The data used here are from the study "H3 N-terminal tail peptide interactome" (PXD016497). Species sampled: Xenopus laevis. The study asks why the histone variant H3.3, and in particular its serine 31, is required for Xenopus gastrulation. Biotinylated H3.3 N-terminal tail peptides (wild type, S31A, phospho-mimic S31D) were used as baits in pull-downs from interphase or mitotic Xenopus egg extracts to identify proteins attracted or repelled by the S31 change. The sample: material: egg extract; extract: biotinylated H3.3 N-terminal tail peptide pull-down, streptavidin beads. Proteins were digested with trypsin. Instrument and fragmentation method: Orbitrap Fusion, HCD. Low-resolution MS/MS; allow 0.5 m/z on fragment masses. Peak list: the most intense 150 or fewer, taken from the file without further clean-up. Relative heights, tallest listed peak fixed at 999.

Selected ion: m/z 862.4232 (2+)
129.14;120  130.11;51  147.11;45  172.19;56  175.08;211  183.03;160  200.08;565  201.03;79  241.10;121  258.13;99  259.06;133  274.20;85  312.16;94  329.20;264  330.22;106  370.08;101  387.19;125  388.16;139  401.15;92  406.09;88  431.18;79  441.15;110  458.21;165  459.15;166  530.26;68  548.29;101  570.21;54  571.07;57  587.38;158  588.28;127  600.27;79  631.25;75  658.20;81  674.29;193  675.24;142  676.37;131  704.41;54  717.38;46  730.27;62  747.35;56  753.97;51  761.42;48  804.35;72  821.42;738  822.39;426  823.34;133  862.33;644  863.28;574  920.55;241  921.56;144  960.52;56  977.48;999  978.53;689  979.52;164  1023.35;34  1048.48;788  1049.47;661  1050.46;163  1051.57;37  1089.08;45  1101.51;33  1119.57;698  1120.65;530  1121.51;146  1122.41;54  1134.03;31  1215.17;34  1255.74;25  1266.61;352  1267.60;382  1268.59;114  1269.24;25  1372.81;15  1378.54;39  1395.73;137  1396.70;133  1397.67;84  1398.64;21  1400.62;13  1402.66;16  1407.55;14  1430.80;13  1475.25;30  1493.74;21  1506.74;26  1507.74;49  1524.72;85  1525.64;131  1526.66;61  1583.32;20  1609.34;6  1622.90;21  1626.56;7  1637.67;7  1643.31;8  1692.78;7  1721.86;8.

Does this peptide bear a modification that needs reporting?
No, none.

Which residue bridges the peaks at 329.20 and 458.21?
Spacing 129.01 -> glutamate (E), residue mass 129.04.

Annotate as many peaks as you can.
ion	m/z
y1	175.08
y2	274.20
y5	587.38
y6	674.29
y7	821.42
y8	920.55
y9	977.48
y10	1048.48
y11	1119.57
y12	1266.61
y13	1395.73
y14	1524.72
b2	200.08
b3	329.20
b4	458.21
b7	747.35
y5-NH3	570.21
y9-NH3	960.52
y11-H2O	1101.51
y14-H2O	1506.74
y14-NH3	1507.74
y14-H2O++	753.97
b2-NH3	183.03
b3-NH3	312.16
b4-NH3	441.15
b6-H2O	658.20
b7-NH3	730.27
a2	172.19
y7 iso1	822.39
y8 iso1	921.56
y9 iso1	978.53
y10 iso1	1049.47
y11 iso1	1120.65
y13 iso1	1396.70

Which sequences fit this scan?
AQEEFAAGVFSNQAVR
Estimated probability: 99%

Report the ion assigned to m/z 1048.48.
That's y10 at m/z 1048.48, in other words the last 10 residues (AGVFSNQAVR), charge 1+.

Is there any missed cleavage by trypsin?
No.

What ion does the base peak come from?
Peak m/z 977.48 -> y9: the last 9 residues (GVFSNQAVR), charge 1+.